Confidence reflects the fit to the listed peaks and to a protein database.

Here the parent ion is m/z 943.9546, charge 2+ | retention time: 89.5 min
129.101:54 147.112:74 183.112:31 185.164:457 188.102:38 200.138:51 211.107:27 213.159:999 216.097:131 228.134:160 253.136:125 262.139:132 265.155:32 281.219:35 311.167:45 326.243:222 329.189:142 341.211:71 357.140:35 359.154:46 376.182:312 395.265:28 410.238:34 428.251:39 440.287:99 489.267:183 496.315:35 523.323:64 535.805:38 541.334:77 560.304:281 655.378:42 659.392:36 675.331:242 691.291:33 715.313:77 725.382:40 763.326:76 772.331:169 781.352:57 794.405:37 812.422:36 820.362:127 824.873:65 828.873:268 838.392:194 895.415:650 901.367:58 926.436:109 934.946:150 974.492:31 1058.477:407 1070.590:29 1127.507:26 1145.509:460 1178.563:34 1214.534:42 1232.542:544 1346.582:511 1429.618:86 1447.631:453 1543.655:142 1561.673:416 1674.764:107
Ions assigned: 147.112: y1 | 262.139: y2 | 376.182: y3 | 489.267: y4 | 560.304: y5 | 675.331: y6 | 838.392: y7 | 895.415: y8 | 1058.477: y9 | 1145.509: y10 | 1232.542: y11 | 1346.582: y12 | 1447.631: y13 | 1561.673: y14 | 1674.764: y15 | 213.159: b2 | 326.243: b3 | 440.287: b4 | 541.334: b5 | 655.378: b6 | 129.101: y1-H2O | 359.154: y3-NH3 | 1127.507: y10-H2O | 1214.534: y11-H2O | 1429.618: y13-H2O | 715.313: y13-H2O 2+ | 1543.655: y14-H2O | 772.331: y14-H2O 2+ | 828.873: y15-H2O 2+ | 523.323: b5-H2O | 725.382: b7-NH3 | 974.492: b9-H2O | 185.164: a2 | 934.946: precursor-H2O 2+ | 188.102: int(NT-CO) | 200.138: int(LN-CO) | 216.097: int(NT) | 228.134: int(LN)
Best candidate: VLLNTNSSYGYDALNDK
Match probability: 90%
Molecular formula: C82H127N21O30
Matched intensity: 86%
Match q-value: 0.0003
From protein: Heat shock protein 60 (HPBE_LOCUS7351, A0A183FJW2)
Species: Heligmosomoides polygyrus

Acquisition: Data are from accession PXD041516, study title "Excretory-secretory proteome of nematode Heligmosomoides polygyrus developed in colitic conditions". Sample species: Heligmosomoides polygyrus bakeri. Sample conditions: material: excretory-secretory products; time: L4 stage (6 days post infection). Protease: trypsin. The instrument used was LTQ Orbitrap Elite.